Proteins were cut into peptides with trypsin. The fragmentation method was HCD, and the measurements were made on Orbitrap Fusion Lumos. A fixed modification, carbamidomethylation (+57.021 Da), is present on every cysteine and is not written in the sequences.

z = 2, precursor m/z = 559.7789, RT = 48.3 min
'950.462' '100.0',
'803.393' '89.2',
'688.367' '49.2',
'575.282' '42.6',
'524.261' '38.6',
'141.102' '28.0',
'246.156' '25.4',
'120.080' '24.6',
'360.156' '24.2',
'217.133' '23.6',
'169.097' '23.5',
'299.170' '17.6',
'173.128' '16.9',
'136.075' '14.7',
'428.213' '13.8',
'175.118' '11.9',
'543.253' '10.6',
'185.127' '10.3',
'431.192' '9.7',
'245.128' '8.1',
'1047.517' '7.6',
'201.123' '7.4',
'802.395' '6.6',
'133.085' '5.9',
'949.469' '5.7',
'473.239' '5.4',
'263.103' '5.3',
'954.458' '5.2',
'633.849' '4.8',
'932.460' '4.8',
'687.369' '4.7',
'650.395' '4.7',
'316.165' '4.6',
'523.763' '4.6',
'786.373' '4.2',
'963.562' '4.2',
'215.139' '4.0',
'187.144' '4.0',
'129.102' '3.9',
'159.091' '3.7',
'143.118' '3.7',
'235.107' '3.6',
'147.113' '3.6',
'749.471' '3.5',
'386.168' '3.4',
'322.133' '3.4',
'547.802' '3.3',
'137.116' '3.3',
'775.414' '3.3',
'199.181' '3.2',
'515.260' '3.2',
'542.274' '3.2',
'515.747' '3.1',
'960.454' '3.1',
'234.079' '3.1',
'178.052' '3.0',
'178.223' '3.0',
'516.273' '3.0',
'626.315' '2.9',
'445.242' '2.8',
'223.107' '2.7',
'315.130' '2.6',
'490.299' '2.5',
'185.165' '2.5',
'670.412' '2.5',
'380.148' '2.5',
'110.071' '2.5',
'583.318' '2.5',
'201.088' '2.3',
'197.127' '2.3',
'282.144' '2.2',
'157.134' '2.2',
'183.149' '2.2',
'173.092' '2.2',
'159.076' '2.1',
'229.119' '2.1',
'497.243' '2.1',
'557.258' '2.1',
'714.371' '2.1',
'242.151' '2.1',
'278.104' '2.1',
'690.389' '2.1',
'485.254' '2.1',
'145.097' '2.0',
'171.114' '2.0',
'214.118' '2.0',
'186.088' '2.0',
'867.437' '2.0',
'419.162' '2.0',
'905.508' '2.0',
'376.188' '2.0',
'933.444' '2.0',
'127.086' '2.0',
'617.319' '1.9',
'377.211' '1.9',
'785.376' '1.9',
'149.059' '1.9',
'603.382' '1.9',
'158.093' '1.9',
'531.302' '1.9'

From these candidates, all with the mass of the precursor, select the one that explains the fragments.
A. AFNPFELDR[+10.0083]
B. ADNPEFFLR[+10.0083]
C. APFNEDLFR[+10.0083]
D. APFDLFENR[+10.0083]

Select D (APFDLFENR[+10.0083]).

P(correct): 99%
Annotated peaks: {"185.13": "y1 +R[+10.0083]", "299.17": "y2 +N", "428.21": "y3 +E", "575.28": "y4 +F", "688.37": "y5 +L", "803.39": "y6 +D", "950.46": "y7 +F", "1047.52": "y8 +P", "524.26": "y8++", "169.10": "b2 +AP", "316.17": "b3 +F", "431.19": "b4 +D", "282.14": "y2-NH3", "785.38": "y6-H2O", "786.37": "y6-NH3", "515.26": "y8-H2O++", "515.75": "y8-NH3++", "141.10": "a2", "201.12": "int(DL-CO)", "217.13": "int(PF-CO)", "229.12": "int(DL)", "235.11": "int(FD-CO)", "245.13": "int(PF)", "263.10": "int(FD)", "360.16": "int(PFD)", "376.19": "int(FDL)", "473.24": "int(PFDL)", "120.08": "immonium F"}